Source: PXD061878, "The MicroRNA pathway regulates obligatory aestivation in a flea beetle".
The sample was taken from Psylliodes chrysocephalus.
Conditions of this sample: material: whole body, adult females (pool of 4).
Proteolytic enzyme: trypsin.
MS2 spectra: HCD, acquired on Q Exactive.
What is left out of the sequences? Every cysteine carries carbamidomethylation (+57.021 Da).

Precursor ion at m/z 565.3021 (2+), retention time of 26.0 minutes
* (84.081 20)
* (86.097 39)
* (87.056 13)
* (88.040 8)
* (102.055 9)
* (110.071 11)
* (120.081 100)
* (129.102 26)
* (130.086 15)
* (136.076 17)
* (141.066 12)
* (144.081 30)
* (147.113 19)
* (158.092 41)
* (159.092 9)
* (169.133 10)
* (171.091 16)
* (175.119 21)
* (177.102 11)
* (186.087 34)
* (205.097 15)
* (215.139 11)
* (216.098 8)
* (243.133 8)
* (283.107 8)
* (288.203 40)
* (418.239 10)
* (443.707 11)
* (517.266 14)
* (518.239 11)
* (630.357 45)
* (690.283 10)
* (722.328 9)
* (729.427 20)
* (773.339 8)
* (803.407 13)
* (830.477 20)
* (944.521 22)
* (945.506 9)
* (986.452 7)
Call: NANTVINDIR [firm]
Modifications: none | Formula: C46H80N16O17 | Mass error: +0.8 ppm | Bonds covered: 6 of 9 | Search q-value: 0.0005 | Species: Psylliodes chrysocephalus | Measured neutral mass: 1128.590 Da | Residues whose order the peaks leave open: N1-A2, I6-D8
Peak annotations: {"imm(L/I)": 86.10, "a1": 87.06, "imm(D)": 88.04, "a2": 158.09, "y1": 175.12, "b2": 186.09, "int. NT": 216.10, "b3-NH3": 283.11, "y2": 288.20, "y5": 630.36, "y6": 729.43, "y7": 830.48, "y8": 944.52}